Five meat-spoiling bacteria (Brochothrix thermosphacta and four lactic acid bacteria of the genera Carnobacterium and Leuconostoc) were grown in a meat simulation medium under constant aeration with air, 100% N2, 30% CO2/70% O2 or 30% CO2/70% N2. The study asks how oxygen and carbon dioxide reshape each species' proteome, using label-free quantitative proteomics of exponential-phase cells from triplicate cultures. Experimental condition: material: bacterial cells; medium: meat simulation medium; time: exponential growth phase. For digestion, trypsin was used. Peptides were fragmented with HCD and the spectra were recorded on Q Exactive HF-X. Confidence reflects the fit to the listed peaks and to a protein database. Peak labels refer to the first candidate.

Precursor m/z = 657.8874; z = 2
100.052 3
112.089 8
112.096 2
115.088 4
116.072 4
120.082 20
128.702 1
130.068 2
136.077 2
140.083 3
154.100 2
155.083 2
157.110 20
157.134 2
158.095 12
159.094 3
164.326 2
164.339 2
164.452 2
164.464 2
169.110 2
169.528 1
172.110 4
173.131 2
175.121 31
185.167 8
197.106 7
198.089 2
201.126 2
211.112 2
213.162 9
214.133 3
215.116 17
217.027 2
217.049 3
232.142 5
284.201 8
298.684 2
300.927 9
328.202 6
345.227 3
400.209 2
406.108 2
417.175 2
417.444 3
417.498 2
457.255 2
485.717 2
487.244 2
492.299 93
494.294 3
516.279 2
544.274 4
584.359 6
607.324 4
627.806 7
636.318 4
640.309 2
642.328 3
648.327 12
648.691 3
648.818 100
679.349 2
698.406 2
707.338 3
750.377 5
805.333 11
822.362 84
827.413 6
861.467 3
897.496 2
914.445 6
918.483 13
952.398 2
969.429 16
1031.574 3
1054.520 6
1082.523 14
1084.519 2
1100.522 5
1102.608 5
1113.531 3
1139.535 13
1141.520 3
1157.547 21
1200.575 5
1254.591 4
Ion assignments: 175.121 (y1), 584.359 (y6), 698.406 (y7), 861.467 (y8), 918.483 (y9), 1031.574 (y10), 1102.608 (y11), 213.162 (b2), 284.201 (b3), 157.110 (y1-H2O), 158.095 (y1-NH3), 185.167 (a2), 112.089 (imm R-NH3), 136.077 (imm Y)
Rank 1: LVALGYNPALGAR [probable]
Molecular formula: C60H99N17O16 | Calculated mass: 1313.7456 Da | Precursor mass error: +11.2 ppm | Share of listed intensity explained: 18% | Cleavages seen: 7 of 12 | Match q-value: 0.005 | Protein match: ATP-dependent Clp protease ATP-binding subunit (KII88_03160, A0AB35FY37) | Location: 627-639 | Species: Leuconostoc gelidum | Neutral mass: 1313.760 Da